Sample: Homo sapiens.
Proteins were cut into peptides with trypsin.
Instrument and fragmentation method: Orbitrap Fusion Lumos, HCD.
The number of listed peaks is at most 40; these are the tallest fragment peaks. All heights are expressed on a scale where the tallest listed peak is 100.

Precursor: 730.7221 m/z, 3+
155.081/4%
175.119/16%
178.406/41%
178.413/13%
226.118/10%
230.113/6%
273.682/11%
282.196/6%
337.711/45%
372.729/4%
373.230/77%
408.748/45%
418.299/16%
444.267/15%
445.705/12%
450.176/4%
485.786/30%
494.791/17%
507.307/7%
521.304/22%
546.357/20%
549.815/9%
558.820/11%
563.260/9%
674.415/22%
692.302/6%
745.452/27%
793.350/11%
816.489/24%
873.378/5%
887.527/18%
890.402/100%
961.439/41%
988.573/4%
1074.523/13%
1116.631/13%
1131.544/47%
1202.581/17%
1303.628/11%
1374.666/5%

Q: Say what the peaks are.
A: 890.40: y7, 1131.54: y10, 961.44: y8, 745.45: b4, 816.49: b5, 674.42: b3, 546.36: b2, 887.53: b6, 1202.58: y11, 418.30: b1, 175.12: y1, 1074.52: y9, 1116.63: b9, 445.71: y7 2+, 793.35: y6, 1303.63: y12, 563.26: y4, 692.30: y5, 230.11: internal-TAG, 873.38: y7-NH3, 1374.67: y13, 988.57: b7, 450.18: y3

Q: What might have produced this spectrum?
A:
- (tmtpro)-IQQAAATAGLAPTELC(cam)DR, probability 0.99

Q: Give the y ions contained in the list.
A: y1, y3, y4, y5, y6, y7, y8, y9, y10, y11, y12 and y13.

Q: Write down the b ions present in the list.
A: b1, b2, b3, b4, b5, b6, b7 and b9.

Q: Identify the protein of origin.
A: Methionine--tRNA ligase, mitochondrial (MARS2, Q96GW9), residues 99 to 116.

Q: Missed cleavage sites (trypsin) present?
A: No missed cleavages.